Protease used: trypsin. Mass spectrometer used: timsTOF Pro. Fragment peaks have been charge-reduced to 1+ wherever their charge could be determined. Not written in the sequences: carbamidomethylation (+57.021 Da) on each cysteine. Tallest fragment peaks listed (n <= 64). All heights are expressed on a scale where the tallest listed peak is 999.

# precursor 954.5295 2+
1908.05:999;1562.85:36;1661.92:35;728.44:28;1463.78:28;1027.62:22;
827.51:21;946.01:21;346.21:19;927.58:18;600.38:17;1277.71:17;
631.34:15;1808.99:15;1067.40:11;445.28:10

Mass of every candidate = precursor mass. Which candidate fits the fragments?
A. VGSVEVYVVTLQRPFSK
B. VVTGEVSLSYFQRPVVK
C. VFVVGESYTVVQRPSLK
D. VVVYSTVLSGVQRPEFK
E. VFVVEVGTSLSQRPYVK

VFVVGESYTVVQRPSLK (C).

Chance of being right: 99%
Assignments: 346.21: b3 | 445.28: b4 | 600.38: y5 | 631.34: b6 | 728.44: y6 | 827.51: y7 | 946.01: prec-NH3^2+ | 1027.62: y9 | 1277.71: y11 | 1463.78: y13 | 1562.85: y14 | 1661.92: y15 | 1808.99: y16 | 1908.05: prec